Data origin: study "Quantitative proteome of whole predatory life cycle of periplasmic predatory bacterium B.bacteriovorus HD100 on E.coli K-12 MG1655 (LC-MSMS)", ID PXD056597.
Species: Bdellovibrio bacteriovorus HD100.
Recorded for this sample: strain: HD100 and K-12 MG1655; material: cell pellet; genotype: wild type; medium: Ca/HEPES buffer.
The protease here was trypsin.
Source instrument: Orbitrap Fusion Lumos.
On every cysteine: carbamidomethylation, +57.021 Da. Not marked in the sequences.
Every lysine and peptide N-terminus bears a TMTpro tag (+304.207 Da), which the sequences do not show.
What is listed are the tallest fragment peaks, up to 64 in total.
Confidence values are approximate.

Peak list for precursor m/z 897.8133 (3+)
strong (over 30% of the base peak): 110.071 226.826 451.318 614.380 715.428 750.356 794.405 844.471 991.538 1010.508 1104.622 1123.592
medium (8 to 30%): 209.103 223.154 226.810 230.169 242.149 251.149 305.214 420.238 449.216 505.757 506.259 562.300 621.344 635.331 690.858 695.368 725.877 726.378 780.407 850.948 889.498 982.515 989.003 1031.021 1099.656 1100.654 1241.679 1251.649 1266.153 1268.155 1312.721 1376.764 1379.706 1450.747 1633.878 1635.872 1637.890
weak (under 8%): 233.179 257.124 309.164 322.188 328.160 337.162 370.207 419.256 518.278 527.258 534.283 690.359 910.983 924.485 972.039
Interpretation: DNTDFLLQQAHLFETYK, very high
Modifications: only the fixed ones
Molecular formula: C111[13C]14H189N25[15N]4O36
Bond coverage: 15 of 16
Protein match: Adventurous gliding motility protein U (agmU, Q6MMZ1)
Position in protein: 1173-1189
Taxon: Bdellovibrio bacteriovorus
Fragment assignments: imm. H at 110.071, int AH at 209.103, int HL-CO at 223.154, int LQ at 242.149, int HL at 251.149, int QQ at 257.124, intact tag at 305.214, int AHL at 322.188, int QQA at 328.160, int QAH at 337.162, int LQQ at 370.207, b1 at 420.238, y1 at 451.318, int HLFE at 527.258, b2 at 534.283, y2 at 614.380, y7++ at 621.344, b3 at 635.331, y3 at 715.428, b4 at 750.356, b11++ at 794.405, y4 at 844.471, b12++ at 850.948, y12-NH3++ at 889.498, b13++ at 924.485, a6 at 982.515, b14++ at 989.003, y5 at 991.538, b6 at 1010.508, b15-NH3++ at 1031.021, y6 at 1104.622, b7 at 1123.592, y7 at 1241.679, b8 at 1251.649, y8 at 1312.721, b9 at 1379.706, b10 at 1450.747